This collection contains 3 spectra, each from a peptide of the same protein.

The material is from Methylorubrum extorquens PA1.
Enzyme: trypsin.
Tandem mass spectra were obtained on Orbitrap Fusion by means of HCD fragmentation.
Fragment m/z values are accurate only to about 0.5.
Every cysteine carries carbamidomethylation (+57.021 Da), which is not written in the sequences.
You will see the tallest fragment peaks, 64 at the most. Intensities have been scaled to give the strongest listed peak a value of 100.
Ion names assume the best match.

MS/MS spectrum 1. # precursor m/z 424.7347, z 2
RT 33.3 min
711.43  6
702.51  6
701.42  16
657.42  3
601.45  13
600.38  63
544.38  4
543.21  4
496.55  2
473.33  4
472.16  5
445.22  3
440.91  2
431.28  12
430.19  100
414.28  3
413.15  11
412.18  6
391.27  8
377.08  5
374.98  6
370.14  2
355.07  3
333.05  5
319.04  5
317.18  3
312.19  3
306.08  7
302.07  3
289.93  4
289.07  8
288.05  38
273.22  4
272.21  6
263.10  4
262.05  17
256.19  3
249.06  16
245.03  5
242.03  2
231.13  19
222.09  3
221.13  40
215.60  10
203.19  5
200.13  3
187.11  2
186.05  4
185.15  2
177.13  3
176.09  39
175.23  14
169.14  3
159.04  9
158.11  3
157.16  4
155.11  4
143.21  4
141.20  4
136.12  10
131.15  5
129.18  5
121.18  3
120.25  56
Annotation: 175.23 [y(1)+ +R], 262.05 [y(2)+ +S], 333.05 [y(3)+ +A], 430.19 [y(4)+ +P], 215.60 [y(4)++], 543.21 [y(5)+ +L], 600.38 [y(6)+ +G], 701.42 [y(7)+ +T], 249.06 [b(2)+ +FT], 306.08 [b(3)+ +G], 245.03 [y(2)-NH3+], 412.18 [y(4)-H2O+], 413.15 [y(4)-NH3+], 231.13 [b(2)-H2O+], 288.05 [b(3)-H2O+], 221.13 [a(2)+], 414.28 [y(4)-NH3+ isotope], 431.28 [y(4)+ isotope], 601.45 [y(6)+ isotope], 702.51 [y(7)+ isotope]
Leading candidate: FTGLPASR, probability 0.99

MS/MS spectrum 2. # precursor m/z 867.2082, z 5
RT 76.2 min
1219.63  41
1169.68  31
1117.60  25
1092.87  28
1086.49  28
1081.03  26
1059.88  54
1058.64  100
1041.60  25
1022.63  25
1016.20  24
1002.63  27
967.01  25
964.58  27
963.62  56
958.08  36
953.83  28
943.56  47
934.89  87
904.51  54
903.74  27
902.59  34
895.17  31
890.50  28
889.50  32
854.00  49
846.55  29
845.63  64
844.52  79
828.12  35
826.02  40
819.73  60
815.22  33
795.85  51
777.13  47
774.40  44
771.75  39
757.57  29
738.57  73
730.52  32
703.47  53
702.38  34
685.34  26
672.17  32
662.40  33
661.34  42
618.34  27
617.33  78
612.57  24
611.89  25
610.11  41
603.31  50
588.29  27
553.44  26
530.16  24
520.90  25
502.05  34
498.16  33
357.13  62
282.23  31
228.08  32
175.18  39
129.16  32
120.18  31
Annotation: 175.18 [y(1)+ +R], 661.34 [y(5)+], 774.40 [y(6)+ +L], 889.50 [y(7)+ +D], 1002.63 [y(8)+ +L], 1117.60 [y(9)+ +D], 795.85 [y(14)++], 1169.68 [y(21)++], 826.02 [y(22)+++ +H], 963.62 [y(26)+++], 617.33 [b(5)+], 730.52 [b(6)+ +L], 844.52 [b(7)+ +N], 943.56 [b(8)+ +V], 1058.64 [b(9)+ +D], 530.16 [b(9)++], 815.22 [b(15)++], 1041.60 [b(9)-NH3+], 120.18 [F immonium], 618.34 [b(5)+ isotope]
Leading candidate: KLDPYLNVDPGTMSPTQHGEVFVTDDGAETDLDLGHYER, probability 0.99

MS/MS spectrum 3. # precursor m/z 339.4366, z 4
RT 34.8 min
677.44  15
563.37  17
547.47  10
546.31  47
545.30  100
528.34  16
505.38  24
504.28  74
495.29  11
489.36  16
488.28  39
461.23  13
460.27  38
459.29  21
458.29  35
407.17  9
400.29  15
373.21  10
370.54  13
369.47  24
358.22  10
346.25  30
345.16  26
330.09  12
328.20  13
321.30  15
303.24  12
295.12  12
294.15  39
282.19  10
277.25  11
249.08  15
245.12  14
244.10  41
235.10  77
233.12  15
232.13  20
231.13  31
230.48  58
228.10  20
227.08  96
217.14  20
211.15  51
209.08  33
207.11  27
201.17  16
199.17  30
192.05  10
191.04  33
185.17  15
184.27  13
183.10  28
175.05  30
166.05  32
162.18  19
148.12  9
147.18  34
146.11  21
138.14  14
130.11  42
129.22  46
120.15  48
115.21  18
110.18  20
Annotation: 147.18 [y(1)+ +K], 294.15 [y(2)+ +F], 407.17 [y(3)+ +L], 504.28 [y(4)+ +P], 321.30 [y(5)++ +H], 244.10 [b(2)+ +SR], 488.28 [b(4)+ +PF], 227.08 [b(2)-NH3+], 110.18 [H immonium], 120.15 [F immonium], 489.36 [b(4)+ isotope], 505.38 [y(4)+ isotope]
Leading candidate: SRPFEPHPLFK, probability 0.99

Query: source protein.
CTP synthase (pyrG, B7KUU9).

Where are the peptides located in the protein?
KLDPYLNVDPGTMSPTQHGEVFVTDDGAETDLDLGHYER (39-77), FTGLPASR (78-85), SRPFEPHPLFK (519-529).

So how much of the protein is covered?
Coverage by residue: 58 of 542 (11%).